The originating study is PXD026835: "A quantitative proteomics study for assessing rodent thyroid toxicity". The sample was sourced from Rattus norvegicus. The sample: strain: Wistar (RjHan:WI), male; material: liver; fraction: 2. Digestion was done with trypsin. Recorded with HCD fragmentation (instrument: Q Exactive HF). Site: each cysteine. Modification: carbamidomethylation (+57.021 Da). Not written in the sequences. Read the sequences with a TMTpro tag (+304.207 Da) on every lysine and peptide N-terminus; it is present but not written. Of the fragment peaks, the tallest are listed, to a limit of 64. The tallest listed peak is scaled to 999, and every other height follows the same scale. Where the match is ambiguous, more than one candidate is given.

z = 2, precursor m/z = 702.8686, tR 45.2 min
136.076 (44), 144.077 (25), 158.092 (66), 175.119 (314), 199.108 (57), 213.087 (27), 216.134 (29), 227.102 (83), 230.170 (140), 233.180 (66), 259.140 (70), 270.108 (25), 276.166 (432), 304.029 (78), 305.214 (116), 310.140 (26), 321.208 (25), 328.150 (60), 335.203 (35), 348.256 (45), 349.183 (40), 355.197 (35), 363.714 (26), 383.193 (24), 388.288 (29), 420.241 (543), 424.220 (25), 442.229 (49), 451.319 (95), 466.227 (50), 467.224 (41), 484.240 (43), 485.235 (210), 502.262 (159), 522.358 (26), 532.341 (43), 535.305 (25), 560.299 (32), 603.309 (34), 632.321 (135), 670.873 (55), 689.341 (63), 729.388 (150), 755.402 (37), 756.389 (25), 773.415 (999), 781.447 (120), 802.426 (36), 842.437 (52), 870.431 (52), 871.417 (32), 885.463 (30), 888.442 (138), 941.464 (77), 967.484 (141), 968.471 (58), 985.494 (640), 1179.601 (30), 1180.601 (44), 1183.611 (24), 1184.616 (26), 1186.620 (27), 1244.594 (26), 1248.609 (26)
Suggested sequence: DPN(deam)GLTPETR [almost certain]
PTMs: deamidation on N3 | Calculated monoisotopic mass: 1403.7217 Da | Precursor error: +0.7 ppm | Share of listed intensity explained: 74% | Cleavages seen: 8 of 9 | Protein: Retinol-binding protein 4 (Rbp4, P04916) | Residues: 158-167 | Taxon: Rattus norvegicus | Precursor neutral mass: 1403.723 Da
Fragment ions:
136.076 44 ?
144.077 25 ?
158.092 66 y1-NH3
175.119 314 y1
199.108 57 TP internal
213.087 27 PN(deam) internal
216.134 29 ?
227.102 83 PE internal
230.170 140 ?
233.180 66 ?
259.140 70 y2-NH3
270.108 25 PN(deam)G internal
276.166 432 y2
304.029 78 ?
305.214 116 whole tag
310.140 26 TPE-H2O internal
321.208 25 ?
328.150 60 TPE internal
335.203 35 ?
348.256 45 ?
349.183 40 ?
355.197 35 ?
363.714 26 ?
383.193 24 PN(deam)GL internal
388.288 29 ?
420.241 543 b1
424.220 25 ?
442.229 49 ?
451.319 95 ?
466.227 50 ?
467.224 41 ?
484.240 43 PN(deam)GLT internal
485.235 210 y4-NH3
502.262 159 y4
522.358 26 ?
532.341 43 ?
535.305 25 ?
560.299 32 ?
603.309 34 y5
632.321 135 b3
670.873 55 ?
689.341 63 b4
729.388 150 ?
755.402 37 y7-H2O
756.389 25 y7-NH3
773.415 999 y7
781.447 120 ?
802.426 36 b5
842.437 52 ?
870.431 52 y8-H2O
871.417 32 y8-NH3
885.463 30 b6-H2O
888.442 138 y8
941.464 77 ?
967.484 141 y9-H2O
968.471 58 y9-NH3
985.494 640 y9
1179.601 30 ?
1180.601 44 ?
1183.611 24 ?
1184.616 26 ?
1186.620 27 ?
1244.594 26 ?
1248.609 26 ?